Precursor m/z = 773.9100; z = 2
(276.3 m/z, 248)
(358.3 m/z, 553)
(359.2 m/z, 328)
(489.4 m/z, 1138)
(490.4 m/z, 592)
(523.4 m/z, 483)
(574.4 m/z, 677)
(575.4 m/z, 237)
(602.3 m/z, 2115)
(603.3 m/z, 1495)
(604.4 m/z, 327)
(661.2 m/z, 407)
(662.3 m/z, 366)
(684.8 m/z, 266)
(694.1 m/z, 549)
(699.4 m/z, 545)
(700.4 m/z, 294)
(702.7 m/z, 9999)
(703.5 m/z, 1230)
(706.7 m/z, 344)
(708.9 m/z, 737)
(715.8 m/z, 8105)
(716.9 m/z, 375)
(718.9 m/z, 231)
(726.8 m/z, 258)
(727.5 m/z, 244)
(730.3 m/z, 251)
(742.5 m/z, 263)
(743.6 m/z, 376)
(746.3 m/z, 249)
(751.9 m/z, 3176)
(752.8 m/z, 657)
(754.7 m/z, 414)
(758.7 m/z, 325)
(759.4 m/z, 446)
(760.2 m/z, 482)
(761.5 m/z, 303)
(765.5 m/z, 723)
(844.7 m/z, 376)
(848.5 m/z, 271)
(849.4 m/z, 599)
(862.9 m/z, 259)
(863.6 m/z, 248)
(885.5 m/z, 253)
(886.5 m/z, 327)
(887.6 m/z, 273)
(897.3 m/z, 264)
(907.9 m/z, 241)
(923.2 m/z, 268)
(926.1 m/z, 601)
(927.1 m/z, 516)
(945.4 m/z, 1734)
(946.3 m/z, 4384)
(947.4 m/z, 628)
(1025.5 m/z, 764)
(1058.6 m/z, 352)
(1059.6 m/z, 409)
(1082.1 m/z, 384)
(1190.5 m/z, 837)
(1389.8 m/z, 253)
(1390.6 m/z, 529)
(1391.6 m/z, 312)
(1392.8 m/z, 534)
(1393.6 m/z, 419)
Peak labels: [(848.5, "y7"), (945.4, "y8 +P"), (1058.6, "y9 +L"), (358.3, "b1 +(tmt)-Q"), (489.4, "b2 +M"), (602.3, "b3 +L"), (699.4, "b4 +P"), (574.4, "a3"), (1190.5, "a8"), (700.4, "b4 iso1")]
Proposed peptide: (tmt)-QMLPPPPC(nem)PGR
Match probability: 0.90
Close rivals: none close
Modified residues: a TMT 6/10/11-plex tag on the N-terminus and N-ethylmaleimide on C8
Formula: C66[13C]4H112N17[15N]O17S2
Monoisotopic mass: 1545.7999 Da
Matched intensity: 15%
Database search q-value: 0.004
Source protein: SHC-transforming protein 1 (Shc1, P98083)
Order taken from the database: P5-R11

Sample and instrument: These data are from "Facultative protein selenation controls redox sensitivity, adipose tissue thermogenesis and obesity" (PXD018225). Source organism: Mus musculus. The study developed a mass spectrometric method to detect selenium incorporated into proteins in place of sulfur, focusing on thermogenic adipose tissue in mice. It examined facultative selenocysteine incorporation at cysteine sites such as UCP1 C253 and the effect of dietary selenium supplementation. The peptides come from proteins digested with trypsin. Instrument = LTQ Orbitrap Velos; fragmentation = CID. Low-resolution MS/MS; allow 0.5 m/z on fragment masses.